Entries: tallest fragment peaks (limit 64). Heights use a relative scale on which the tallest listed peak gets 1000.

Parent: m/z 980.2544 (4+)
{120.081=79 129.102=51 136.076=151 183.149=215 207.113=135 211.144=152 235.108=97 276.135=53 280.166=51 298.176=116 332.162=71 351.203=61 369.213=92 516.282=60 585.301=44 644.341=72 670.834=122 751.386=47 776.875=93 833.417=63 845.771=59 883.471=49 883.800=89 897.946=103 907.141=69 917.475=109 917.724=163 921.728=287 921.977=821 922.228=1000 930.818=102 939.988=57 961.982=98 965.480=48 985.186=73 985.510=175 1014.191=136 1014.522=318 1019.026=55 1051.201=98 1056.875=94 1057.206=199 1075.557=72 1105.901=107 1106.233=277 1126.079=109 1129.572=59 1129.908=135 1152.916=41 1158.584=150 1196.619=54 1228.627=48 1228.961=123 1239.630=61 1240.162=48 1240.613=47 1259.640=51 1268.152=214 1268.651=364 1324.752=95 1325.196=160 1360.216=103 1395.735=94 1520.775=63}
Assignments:
| m/z | ion |
|---|---|
| 670.834 | y11++ |
| 776.875 | y13++ +PD |
| 833.417 | y14++ +L |
| 897.946 | y15++ +E |
| 961.982 | y16++ +K |
| 1075.557 | y18++ +NL |
| 1126.079 | y19++ +T |
| 1239.630 | y21++ +NL |
| 1268.152 | y22++ +G |
| 845.771 | y22+++ |
| 883.471 | y23+++ +L |
| 1360.216 | y24++ +A |
| 907.141 | y24+++ |
| 1395.735 | y25++ +A |
| 930.818 | y25+++ |
| 985.186 | y26+++ +Y |
| 1520.775 | y27++ +S |
| 1014.191 | y27+++ |
| 1056.875 | y28+++ +Q |
| 1105.901 | y29+++ +F |
| 1129.572 | y30+++ +A |
| 1158.584 | y31+++ +S |
| 1228.627 | y33+++ +PL |
| 921.728 | y33++++ |
| 235.108 | b2 +YA |
| 332.162 | b3 +P |
| 965.480 | b9 |
| 1259.640 | y22-NH3++ |
| 585.301 | b6-H2O |
| 207.113 | a2 |
| 280.166 | PLS-H2O internal |
| 298.176 | PLS internal |
| 369.213 | APLS internal |
| 516.282 | PLSAF internal |
| 644.341 | PLSAFQ internal |
| 120.081 | immonium F |
| 136.076 | immonium Y |
| 883.800 | y23+++ 13C |
| 921.977 | y33++++ 13C |
| 922.228 | y33++++ 13C2 |
| 1014.522 | y27+++ 13C |
| 1057.206 | y28+++ 13C |
| 1106.233 | y29+++ 13C |
| 1129.908 | y30+++ 13C |
| 1228.961 | y33+++ 13C |
| 1268.651 | y22++ 13C |
Rank 1: YAPLSAFQSYAALGNLTNLKELPDYVSREEASPFR
Match confidence: confident
Modified residues: none | Formula: C178H269N45O55 | Precursor mass error: +6.4 ppm | Bonds covered: 20 of 34 | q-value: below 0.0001 | Measured neutral mass: 3916.988 Da | Stretches of unproven order: Y1-A2, N15-L16, N18-L19, P23-D24, Y25-R35

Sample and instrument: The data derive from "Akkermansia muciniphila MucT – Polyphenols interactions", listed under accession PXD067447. The sample comes from Akkermansia muciniphila ATCC BAA-835. Experimental condition: strain: MucT (ATCC BAA-835); material: cells; medium: basal medium; treatment: vehicle control; time: 21 h. Protease: trypsin. Recorded with HCD fragmentation (instrument: Orbitrap Exploris 480).